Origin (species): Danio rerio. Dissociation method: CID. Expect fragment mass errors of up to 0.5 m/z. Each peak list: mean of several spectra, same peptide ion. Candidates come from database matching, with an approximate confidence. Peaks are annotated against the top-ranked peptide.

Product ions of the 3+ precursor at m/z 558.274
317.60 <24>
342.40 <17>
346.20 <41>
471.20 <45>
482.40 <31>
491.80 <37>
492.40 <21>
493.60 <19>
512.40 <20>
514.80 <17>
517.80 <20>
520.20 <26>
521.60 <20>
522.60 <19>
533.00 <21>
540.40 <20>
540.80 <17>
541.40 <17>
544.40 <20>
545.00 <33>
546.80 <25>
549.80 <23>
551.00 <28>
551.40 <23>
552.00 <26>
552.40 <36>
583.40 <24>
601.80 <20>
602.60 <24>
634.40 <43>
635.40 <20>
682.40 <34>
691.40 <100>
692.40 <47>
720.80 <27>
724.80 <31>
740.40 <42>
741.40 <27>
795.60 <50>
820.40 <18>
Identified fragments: 342.40 b3, 346.20 y7++, 471.20 b4, 491.80 b9++, 520.20 b10++ or y5-NH3, 552.40 parent-H2O+++, 601.80 y12++, 634.40 y6, 635.40 y6 iso1, 691.40 y7, 692.40 y7 iso1, 740.40 b7, 820.40 y8
Rank 1: VELEGPDIEGPEGGFK
Confidence in the match: very likely
Other candidates: n/a
Mods: none
Calculated monoisotopic mass: 1671.7992 Da
Order not shown by the fragments: V1-L3, G5-D7, P11-K16